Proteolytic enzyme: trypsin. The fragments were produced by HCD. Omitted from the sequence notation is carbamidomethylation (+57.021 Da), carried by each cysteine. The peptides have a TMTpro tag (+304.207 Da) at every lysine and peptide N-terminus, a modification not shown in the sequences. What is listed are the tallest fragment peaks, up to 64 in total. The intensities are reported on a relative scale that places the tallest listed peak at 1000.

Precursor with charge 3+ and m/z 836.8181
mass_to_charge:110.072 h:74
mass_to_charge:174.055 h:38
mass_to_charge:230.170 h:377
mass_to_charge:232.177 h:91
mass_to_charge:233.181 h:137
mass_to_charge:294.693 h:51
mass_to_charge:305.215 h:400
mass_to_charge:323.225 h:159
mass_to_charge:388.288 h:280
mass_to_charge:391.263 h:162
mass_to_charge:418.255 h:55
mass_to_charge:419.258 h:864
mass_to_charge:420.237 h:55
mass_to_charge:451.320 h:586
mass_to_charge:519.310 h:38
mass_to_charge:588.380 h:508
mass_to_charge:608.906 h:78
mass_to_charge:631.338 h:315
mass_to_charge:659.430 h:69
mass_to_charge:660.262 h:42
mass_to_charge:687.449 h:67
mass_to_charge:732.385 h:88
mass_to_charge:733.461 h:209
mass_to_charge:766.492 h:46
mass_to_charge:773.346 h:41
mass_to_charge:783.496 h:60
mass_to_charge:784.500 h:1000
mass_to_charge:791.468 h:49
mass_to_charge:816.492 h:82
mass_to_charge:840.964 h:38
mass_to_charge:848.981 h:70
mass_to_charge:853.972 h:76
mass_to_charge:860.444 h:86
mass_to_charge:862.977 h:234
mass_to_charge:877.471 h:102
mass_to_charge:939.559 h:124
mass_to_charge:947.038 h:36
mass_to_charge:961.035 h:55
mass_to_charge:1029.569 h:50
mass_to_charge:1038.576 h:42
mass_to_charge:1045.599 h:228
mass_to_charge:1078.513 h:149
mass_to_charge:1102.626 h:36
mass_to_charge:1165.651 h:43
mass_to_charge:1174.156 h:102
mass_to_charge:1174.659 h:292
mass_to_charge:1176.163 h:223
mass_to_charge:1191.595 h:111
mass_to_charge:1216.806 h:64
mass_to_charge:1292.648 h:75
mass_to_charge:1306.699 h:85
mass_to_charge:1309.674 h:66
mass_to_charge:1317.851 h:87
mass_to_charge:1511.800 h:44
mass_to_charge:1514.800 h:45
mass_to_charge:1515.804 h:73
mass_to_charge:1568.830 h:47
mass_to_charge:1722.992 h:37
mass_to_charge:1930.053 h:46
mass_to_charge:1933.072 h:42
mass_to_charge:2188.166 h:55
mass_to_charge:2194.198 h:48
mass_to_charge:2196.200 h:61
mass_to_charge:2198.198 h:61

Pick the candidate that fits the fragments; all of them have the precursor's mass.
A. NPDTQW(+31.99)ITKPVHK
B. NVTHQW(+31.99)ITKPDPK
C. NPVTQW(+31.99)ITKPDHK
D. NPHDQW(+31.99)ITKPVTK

Candidate A: NPDTQW(+31.99)ITKPVHK.

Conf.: 0.90
Fragment ions:
m/z 451.320: y1 +K
m/z 588.380: y2 +H
m/z 294.693: y2++
m/z 687.449: y3 +V
m/z 784.500: y4 +P
m/z 1216.806: y5 +K
m/z 608.906: y5++
m/z 1317.851: y6 +T
m/z 659.430: y6++
m/z 939.559: y10++
m/z 1045.599: y12++ +PD
m/z 419.258: b1 +N
m/z 631.338: b3 +PD
m/z 732.385: b4 +T
m/z 860.444: b5 +Q
m/z 1078.513: b6 +W(+31.99)
m/z 1191.595: b7 +I
m/z 1292.648: b8 +T
m/z 862.977: b9++ +K
m/z 961.035: b11++ +PV
m/z 1029.569: b12++ +H
m/z 766.492: y4-H2O
m/z 816.492: y8-NH3++
m/z 853.972: b9-H2O++
m/z 391.263: a1
m/z 660.262: int PDTQW(+31.99)
m/z 773.346: int PDTQW(+31.99)I
m/z 110.072: imm. H
m/z 305.215: cleaved tag